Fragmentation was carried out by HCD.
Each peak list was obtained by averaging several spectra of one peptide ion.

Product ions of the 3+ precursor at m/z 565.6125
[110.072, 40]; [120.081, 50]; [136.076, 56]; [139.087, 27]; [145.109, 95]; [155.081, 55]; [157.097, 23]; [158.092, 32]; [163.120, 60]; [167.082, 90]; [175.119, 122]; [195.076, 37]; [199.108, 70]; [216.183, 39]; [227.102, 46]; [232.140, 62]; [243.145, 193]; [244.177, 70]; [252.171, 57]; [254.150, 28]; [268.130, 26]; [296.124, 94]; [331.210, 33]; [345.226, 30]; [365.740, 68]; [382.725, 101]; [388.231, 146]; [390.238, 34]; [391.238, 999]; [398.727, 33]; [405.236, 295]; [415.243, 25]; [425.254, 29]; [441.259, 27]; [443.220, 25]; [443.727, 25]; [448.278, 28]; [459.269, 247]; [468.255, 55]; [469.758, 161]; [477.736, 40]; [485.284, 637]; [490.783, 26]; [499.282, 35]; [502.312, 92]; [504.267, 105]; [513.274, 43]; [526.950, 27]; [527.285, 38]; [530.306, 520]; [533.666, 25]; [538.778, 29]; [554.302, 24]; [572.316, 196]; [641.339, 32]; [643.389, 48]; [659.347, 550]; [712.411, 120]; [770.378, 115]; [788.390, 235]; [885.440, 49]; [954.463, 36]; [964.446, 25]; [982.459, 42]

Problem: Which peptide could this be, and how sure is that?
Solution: {"[+144.1021]-VTNAIS[+79.9663]PESSPGVGR": "99%"}

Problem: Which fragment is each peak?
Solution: 145.109 is whole tag; 155.081 is int(PG); 157.097 is int(GV); 158.092 is y1-NH3; 175.119 is y1; 199.108 is int(PE-CO); 216.183 is a1; 227.102 is int(PE); 232.140 is y2; 243.145 is y5++; 244.177 is b1; 254.150 is int(PGV); 331.210 is y3; 345.226 is b2; 388.231 is y4; 441.259 is b3-H2O; 443.220 is y9++; 443.727 is y9++ 13C; 459.269 is b3; 468.255 is y5-NH3; 477.736 is y10-H3PO4++; 485.284 is y5; 502.312 is a4; 513.274 is b4-NH3; 530.306 is b4; 554.302 is y6-H2O; 572.316 is y6; 641.339 is y7-H2O; 643.389 is b5; 659.347 is y7; 712.411 is b6-H3PO4; 770.378 is y8-H2O; 788.390 is y8; 885.440 is y9; 954.463 is y10-H3PO4

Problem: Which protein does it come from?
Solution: Pericentriolar material 1 protein (Pcm1, Q9R0L6), residues 60 to 74.

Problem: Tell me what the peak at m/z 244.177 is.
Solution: Ion: b1. m/z: 244.177. Corresponds to the first residue (V), charge 1+.